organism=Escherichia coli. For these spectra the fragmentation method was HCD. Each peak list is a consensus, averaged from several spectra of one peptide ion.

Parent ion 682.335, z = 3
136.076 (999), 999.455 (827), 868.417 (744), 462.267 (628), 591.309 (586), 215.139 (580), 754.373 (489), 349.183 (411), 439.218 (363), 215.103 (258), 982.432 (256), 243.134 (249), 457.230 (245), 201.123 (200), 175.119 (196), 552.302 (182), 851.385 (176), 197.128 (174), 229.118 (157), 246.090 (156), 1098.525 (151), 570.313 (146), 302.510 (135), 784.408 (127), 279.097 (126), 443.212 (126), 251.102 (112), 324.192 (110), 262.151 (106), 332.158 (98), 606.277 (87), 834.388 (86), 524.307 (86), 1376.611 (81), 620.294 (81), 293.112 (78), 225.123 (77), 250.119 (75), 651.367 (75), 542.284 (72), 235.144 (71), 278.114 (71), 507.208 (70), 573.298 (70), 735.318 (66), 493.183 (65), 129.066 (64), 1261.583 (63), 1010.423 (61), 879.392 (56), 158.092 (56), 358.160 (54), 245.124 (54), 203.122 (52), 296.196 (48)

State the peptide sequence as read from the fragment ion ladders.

The precursor has m/z 682.335 and charge 3+, which gives a neutral mass of 2043.983 Da.

With water plus a proton (19.018) as the starting point, the y ladder from the C-terminus reads:
y1 175.119: +156.101 = R
y2 262.151: +87.032 = S
y3 349.183: +87.032 = S
y4 462.267: +113.084 = L/I
y5 591.309: +129.042 = E
y6 754.373: +163.064 = Y
y7 868.417: +114.044 = N
y8 999.455: +131.038 = M
y9 1098.525: +99.070 = V
y10 1261.583: +163.058 = Y
y11 1376.611: +115.028 = D
MH+ exceeds the last y ion by 668.38, corresponding to a gap that this step does not resolve

b ladder, starting at 1.007 for a proton, read from the N-terminus:
b2 243.134: +242.127 = a gap that could be E + L/I, or K + N
b4 457.230: +214.096 = a gap that could be D + V
b5 570.313: +113.083 = L/I
b7 784.408: +214.095 = a gap that could be D + V

From b 570.313, y 1376.611 and the neutral mass: 99.07 = V

Together the steps give [gap 242.127][gap 214.096]LVDYVMNYELSSR, with each open stretch written as its mass. L stands for leucine or isoleucine, which have the same mass.

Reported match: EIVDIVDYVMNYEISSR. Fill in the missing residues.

- EI: calculated 242.127, observed 242.127
- VD: calculated 214.095, observed 214.096
The peptide's calculated mass is 2043.982 Da.

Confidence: almost certain, 99%
Fragment ions:
175.119,y1 +R
262.151,y2 +S
349.183,y3 +S
462.267,y4 +I
591.309,y5 +E
754.373,y6 +Y
868.417,y7 +N
999.455,y8 +M
1098.525,y9 +V
1261.583,y10 +Y
1376.611,y11 +D
243.134,b2 +EI
457.230,b4 +VD
570.313,b5 +I
784.408,b7 +VD
158.092,y1-NH3
245.124,y2-NH3
332.158,y3-NH3
573.298,y5-H2O
851.385,y7-NH3
982.432,y8-NH3
225.123,b2-H2O
324.192,b3-H2O
439.218,b4-H2O
552.302,b5-H2O
651.367,b6-H2O
215.139,a2
201.123,int IS
215.103,int VD
229.118,int DI
246.090,int MN
250.119,int NY-CO
251.102,int DY-CO
278.114,int NY
279.097,int DY
293.112,int YE
443.212,int DIVD
136.076,imm. Y